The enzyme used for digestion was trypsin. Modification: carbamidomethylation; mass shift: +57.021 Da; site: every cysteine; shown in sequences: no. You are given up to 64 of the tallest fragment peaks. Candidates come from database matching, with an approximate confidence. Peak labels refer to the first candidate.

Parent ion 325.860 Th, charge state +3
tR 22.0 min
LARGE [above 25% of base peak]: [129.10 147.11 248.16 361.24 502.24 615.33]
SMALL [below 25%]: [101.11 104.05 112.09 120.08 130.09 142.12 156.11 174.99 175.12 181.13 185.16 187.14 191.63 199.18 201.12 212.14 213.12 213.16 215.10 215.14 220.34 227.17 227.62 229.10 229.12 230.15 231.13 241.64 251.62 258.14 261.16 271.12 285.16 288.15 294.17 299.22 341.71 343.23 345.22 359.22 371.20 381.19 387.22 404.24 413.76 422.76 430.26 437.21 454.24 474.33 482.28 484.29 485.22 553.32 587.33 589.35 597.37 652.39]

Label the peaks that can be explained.
502.24: b4; 248.16: y2; 147.11: y1; 129.10: y1-H2O; 361.24: y3; 615.33: b5; 130.09: y1-NH3; 271.12: b2-NH3; 104.05: imm M; 288.15: b2; 371.20: int RVD; 230.15: y2-H2O; 422.76: y7^2+; 187.14: int LT-CO; 199.18: int LL-CO; 215.14: int LT; 251.62: b4^2+; 474.33: y4; 343.23: y3-H2O; 201.12: int DL-CO; 484.29: int RVDL; 387.22: b3; 101.11: imm K; 227.17: int LL; 359.22: a3; 587.33: a5; 112.09: imm R-NH3; 231.13: y2-NH3; 215.10: int VD; 181.13: y3^2+; 485.22: b4-NH3; 413.76: y7-H2O^2+; 229.12: int DL; 589.35: y5

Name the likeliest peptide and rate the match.
MRVDLLTK
Match probability: 99%

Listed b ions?
b2, b3, b4 and b5.

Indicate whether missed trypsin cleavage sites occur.
1 left uncut: after R2.

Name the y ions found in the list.
y1, y2, y3, y4, y5 and y7.